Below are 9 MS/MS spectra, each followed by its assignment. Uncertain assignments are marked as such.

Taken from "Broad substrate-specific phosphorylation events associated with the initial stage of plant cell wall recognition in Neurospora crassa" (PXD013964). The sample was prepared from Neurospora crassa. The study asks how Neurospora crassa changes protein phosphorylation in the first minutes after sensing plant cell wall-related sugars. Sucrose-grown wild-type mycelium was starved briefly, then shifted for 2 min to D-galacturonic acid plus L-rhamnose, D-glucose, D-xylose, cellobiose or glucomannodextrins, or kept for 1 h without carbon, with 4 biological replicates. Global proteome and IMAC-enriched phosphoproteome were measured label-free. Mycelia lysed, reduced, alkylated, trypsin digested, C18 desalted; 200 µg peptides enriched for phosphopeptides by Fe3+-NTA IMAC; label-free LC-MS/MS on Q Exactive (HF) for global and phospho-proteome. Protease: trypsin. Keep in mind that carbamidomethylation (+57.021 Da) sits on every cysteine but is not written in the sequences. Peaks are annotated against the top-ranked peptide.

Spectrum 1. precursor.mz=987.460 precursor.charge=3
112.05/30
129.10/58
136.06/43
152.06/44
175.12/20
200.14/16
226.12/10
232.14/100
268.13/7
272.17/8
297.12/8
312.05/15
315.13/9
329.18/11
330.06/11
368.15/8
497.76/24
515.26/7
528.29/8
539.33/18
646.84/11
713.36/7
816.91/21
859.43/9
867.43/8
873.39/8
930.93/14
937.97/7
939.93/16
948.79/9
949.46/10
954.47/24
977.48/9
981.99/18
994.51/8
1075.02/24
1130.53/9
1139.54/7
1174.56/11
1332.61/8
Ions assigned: none
Proposed peptide: unidentified
Precursor neutral mass: 2959.358 Da

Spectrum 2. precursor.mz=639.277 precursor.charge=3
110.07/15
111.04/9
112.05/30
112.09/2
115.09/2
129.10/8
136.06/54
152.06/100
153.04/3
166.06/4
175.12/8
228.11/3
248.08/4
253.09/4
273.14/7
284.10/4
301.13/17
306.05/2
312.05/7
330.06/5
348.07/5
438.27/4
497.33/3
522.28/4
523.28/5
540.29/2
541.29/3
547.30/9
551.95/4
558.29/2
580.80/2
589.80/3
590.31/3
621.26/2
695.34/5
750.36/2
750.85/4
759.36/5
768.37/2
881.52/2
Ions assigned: 175.12 -> y1 +R | 547.30 -> y5 | 301.13 -> b2 +YH | 695.34 -> y16-H3PO4^2 | 759.36 -> y17-H3PO4^2 | 273.14 -> a2 | 110.07 -> H immonium | 112.09 -> R-NH3 immonium
Proposed peptide: YHQGGSGGSSGRGT(+79.97)PAGFR
How sure: speculative, 35%
Other candidates: YHQGGS(+79.97)GGSSGRGTPAGFR [speculative, 10%]; YHQGGSGGSS(+79.97)GRGTPAGFR [speculative, 5%]; YHQGGSGGS(+79.97)SGRGTPAGFR [speculative, 5%]
Positional isomers that this scan does not fully resolve.
Precursor neutral mass: 1914.809 Da

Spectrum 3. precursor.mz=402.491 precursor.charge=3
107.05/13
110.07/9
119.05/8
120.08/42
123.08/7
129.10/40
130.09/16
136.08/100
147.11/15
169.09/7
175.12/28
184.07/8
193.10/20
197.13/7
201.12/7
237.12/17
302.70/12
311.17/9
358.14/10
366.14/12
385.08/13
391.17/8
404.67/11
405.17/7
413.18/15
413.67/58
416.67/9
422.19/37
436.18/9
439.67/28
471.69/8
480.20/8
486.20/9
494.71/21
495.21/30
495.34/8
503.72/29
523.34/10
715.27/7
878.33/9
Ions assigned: none
Proposed peptide: no reliable match
Precursor neutral mass: 1204.451 Da

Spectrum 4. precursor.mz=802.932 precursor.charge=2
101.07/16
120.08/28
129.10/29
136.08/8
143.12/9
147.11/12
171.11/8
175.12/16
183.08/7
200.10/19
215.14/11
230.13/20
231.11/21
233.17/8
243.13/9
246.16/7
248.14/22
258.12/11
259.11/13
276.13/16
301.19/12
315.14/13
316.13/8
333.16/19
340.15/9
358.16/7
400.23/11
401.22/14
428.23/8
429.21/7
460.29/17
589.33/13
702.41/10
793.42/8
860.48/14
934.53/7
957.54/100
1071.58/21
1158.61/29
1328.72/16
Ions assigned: none
Proposed peptide: not identified
Precursor neutral mass: 1603.849 Da

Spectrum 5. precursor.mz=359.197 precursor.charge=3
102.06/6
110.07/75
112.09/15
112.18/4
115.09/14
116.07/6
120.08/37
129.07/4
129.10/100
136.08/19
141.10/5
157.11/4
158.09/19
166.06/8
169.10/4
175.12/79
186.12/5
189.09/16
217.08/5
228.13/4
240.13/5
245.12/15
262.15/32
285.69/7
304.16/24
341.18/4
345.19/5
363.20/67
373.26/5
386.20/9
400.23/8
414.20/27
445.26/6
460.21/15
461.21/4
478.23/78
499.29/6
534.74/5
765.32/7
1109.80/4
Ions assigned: none
Proposed peptide: unassigned
Precursor neutral mass: 1074.569 Da

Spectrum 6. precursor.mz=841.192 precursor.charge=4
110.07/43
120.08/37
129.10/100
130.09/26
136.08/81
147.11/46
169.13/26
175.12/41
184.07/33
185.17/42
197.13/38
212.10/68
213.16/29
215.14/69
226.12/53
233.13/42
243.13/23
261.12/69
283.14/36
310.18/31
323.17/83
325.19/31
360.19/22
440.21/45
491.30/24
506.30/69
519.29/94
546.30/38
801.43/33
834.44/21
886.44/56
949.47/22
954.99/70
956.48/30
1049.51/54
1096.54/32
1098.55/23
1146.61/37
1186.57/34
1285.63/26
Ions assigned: none
Proposed peptide: no confident match
Precursor neutral mass: 3360.739 Da

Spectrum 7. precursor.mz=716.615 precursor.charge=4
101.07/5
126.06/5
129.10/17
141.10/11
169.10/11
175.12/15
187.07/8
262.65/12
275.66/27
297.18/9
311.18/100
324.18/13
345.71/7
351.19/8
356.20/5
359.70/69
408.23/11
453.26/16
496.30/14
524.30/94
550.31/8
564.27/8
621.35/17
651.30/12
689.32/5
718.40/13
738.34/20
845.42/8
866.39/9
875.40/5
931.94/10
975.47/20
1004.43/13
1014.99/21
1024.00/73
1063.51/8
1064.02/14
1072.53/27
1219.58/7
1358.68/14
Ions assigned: none
Proposed peptide: unidentified
Precursor neutral mass: 2862.431 Da

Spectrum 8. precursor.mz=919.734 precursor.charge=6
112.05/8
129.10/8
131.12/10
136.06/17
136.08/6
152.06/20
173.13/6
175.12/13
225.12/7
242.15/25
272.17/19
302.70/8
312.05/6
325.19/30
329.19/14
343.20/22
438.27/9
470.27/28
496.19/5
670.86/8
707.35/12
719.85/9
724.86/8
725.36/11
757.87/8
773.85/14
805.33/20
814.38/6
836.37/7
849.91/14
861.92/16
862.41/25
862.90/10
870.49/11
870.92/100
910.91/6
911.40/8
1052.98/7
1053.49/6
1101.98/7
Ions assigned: none
Proposed peptide: unidentified
Precursor neutral mass: 5512.360 Da

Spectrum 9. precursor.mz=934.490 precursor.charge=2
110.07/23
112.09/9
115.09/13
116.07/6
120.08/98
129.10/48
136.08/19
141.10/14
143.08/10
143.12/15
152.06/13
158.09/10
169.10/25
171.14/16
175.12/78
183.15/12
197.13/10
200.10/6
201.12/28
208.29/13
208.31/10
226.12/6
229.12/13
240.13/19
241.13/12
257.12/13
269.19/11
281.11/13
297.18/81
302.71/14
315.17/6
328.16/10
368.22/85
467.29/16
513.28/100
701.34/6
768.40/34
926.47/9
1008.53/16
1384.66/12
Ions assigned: none
Proposed peptide: no reliable match
Precursor neutral mass: 1866.965 Da